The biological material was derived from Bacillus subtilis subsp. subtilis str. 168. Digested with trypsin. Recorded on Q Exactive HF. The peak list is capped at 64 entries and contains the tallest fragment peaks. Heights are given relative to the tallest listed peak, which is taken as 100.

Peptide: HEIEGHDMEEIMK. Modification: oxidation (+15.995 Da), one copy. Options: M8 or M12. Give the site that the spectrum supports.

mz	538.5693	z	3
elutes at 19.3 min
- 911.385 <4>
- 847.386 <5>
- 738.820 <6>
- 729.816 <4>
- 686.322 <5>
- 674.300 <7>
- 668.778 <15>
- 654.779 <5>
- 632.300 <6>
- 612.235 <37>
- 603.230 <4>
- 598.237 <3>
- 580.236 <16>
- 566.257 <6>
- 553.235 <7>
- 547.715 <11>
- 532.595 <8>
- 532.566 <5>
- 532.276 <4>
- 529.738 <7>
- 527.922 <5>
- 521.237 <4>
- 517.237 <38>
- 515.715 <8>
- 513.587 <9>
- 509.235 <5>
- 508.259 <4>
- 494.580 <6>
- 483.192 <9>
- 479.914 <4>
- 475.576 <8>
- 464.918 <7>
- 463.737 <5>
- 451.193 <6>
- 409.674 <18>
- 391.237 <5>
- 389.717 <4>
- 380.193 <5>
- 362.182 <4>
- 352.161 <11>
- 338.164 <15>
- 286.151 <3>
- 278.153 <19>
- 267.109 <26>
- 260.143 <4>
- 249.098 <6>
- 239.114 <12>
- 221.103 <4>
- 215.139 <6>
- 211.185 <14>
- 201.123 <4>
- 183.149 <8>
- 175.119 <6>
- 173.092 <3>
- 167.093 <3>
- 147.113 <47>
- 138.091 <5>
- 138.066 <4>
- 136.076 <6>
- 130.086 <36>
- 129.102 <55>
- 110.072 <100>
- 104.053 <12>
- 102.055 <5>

Answer: M8 (HEIEGHDM(+15.99)EEIMK). The observation of y2 at 278.153, b10(2+) at 612.235 and b11(2+) at 668.778 is consistent with M8 and inconsistent with M12.

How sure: confident, 99%
Marked peaks: 110.07 is H immonium, 129.10 is y1-H2O, 147.11 is y1, 517.24 is prec-CH4SO(3+), 612.24 is b10(2+), 130.09 is y1-NH3, 267.11 is b2, 278.15 is y2, 409.67 is b7(2+), 668.78 is b11(2+), 239.11 is a2, 104.05 is M immonium, 352.16 is b6(2+), 547.72 is b9(2+), 483.19 is b8(2+), 515.72 is y8-H2O(2+), 674.30 is y11(2+), 553.24 is y9(2+), 249.10 is b2-H2O, 632.30 is y5-NH3, 738.82 is y12(2+), 566.26 is b5, 532.57 is prec-H2O(3+), 509.24 is b4, 391.24 is y3, 847.39 is y7-CH4SO, 380.19 is b3, 102.06 is E immonium, 362.18 is b3-H2O, 729.82 is y12-H2O(2+), 521.24 is y9-CH4SO(2+), 260.14 is y2-H2O, 603.23 is b10-H2O(2+), 911.39 is y7